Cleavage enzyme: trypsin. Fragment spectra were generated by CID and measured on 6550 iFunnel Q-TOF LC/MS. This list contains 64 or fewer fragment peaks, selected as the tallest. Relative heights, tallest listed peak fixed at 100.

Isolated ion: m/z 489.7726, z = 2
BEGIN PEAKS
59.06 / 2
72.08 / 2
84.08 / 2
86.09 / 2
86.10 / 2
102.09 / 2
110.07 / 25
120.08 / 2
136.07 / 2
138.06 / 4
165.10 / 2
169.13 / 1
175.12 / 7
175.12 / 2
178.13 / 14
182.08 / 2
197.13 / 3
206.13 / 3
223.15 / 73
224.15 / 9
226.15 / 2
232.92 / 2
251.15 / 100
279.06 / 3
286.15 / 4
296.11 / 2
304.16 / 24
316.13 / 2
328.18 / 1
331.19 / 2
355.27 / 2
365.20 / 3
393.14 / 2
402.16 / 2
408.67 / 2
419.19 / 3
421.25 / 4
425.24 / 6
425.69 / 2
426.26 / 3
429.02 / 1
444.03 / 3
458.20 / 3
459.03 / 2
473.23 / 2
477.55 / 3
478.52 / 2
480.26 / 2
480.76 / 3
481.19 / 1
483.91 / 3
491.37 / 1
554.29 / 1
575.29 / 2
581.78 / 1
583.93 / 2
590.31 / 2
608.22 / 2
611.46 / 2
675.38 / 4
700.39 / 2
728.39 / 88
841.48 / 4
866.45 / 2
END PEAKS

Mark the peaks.
72.08 imm. V; 86.10 imm. L/I; 110.07 imm. H; 169.13 internal PV-CO; 175.12 y1; 197.13 internal PV; 223.15 a2; 251.15 b2; 286.15 y2-H2O; 304.16 y2; 328.18 internal VID; 402.16 y3-NH3; 419.19 y3; 425.24 internal PVID; 675.38 b6; 728.39 y6; 841.48 y7

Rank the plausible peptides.
HIPVIDER
Confidence: 0.98